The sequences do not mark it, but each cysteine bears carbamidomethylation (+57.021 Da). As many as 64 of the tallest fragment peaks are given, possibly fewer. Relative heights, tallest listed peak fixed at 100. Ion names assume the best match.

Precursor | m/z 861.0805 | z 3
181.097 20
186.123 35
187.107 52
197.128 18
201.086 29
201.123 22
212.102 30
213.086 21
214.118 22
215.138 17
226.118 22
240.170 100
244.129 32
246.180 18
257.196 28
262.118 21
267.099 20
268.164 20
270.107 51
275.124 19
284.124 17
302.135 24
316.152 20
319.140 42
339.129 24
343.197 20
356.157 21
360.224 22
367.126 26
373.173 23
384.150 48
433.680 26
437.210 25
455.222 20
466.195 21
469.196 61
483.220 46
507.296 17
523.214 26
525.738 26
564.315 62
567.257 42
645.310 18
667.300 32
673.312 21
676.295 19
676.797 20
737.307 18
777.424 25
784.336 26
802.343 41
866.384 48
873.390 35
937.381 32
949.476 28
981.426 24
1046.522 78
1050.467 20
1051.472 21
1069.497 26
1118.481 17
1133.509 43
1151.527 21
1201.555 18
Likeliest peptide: none found
Measured neutral mass: 2580.220 Da

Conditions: Digest: trypsin. How were the ions fragmented? By HCD.